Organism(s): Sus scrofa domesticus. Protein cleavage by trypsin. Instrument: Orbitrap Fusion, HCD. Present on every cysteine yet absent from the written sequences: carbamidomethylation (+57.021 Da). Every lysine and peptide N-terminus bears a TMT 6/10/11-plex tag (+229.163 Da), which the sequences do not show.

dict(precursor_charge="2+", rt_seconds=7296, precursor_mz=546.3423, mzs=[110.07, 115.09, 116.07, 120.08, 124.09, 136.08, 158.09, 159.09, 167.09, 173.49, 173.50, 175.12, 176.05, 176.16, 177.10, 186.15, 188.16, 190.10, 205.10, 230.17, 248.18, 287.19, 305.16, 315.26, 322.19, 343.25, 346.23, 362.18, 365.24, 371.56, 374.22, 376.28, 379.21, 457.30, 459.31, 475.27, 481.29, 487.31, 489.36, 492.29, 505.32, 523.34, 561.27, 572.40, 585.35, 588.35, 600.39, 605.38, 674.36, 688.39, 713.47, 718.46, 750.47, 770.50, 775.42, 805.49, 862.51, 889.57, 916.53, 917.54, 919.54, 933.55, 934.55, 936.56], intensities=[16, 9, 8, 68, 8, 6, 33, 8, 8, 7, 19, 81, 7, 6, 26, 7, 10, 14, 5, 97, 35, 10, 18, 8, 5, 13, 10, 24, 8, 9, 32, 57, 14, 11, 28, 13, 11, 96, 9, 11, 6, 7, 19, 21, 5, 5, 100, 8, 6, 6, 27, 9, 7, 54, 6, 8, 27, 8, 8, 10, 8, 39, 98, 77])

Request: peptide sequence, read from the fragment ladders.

The precursor has m/z 546.3423 and charge 2+, which gives a neutral mass of 1090.670 Da.

y ions, from the C-terminus, starting at water plus a proton (19.018):
y1 175.12: +156.10 = R
y2 322.19: +147.07 = F
y3 379.21: +57.02 = G
y4 492.29: +113.08 = L/I
y5 605.38: +113.09 = L/I
y6 718.46: +113.08 = L/I
y7 805.49: +87.03 = S
From the last y ion up to MH+: 286.19 = G with the terminal +229.16

The b-ion series, read from the N-terminus, with a start of 1.007 (one proton):
b1 287.19: +286.18 = G with the terminal +229.16
b2 374.22: +87.03 = S
b3 487.31: +113.09 = L/I
b4 600.39: +113.08 = L/I
b5 713.47: +113.08 = L/I
b6 770.50: +57.03 = G
Last b ion to MH+ minus water: 303.17 = maybe F + R; order not shown

Record: peptide GSLILGFR, matched; mass 1090.670 Da, calculated. Telling L from I takes more than these masses.

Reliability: confident, 99%
Peak annotations:
  175.12 y1
  322.19 y2
  379.21 y3
  492.29 y4
  605.38 y5
  718.46 y6
  805.49 y7
  287.19 b1
  374.22 b2
  487.31 b3
  600.39 b4
  713.47 b5
  770.50 b6
  158.09 y1-NH3
  305.16 y2-NH3
  362.18 y3-NH3
  475.27 y4-NH3
  588.35 y5-NH3
  346.23 a2
  459.31 a3
  572.40 a4
  177.10 internal-GF-CO
  205.10 internal-GF
  120.08 immonium F
  230.17 tag ion